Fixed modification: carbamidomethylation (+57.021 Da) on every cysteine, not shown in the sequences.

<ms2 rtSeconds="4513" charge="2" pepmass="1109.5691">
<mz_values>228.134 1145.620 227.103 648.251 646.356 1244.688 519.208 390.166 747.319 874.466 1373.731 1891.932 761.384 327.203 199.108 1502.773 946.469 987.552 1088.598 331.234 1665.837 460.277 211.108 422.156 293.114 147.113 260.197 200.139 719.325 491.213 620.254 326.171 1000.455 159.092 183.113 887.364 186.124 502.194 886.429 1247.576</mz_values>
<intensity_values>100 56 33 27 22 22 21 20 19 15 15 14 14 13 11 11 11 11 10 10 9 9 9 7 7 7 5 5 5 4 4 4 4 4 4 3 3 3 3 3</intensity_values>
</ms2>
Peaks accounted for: 147.113 y1, 260.197 y2, 331.234 y3, 460.277 y4, 646.356 y5, 761.384 y6, 874.466 y7, 987.552 y8, 1088.598 y9, 1145.620 y10, 1244.688 y11, 1373.731 y12, 1502.773 y13, 1665.837 y14, 1891.932 y16, 946.469 y16 2+, 228.134 b2, 327.203 b3, 211.108 b2-NH3, 200.139 a2, 199.108 int PE-CO, 227.103 int PE, 293.114 int EY, 326.171 int VPE, 390.166 int PEY, 422.156 int EYE, 502.194 int DWEA, 519.208 int PEYE, 648.251 int PEYEE, 747.319 int PEYEEV, 159.092 imm W
Leading candidate: INVPEYEEVGTLLDWEALK
Match probability: 0.99
Modified residues: none
Monoisotopic mass: 2217.1205 Da
Cleavages seen: 16 of 18
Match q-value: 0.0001
Protein's organism: Dehalobacter restrictus
Neutral mass: 2217.124 Da
Residues whose order the peaks leave open: I1-N2, P4-E5

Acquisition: The sample analysed here came from Dehalobacter restrictus. Digestion of the proteins employed trypsin. Fragment spectra were generated by HCD and measured on Orbitrap Exploris 480.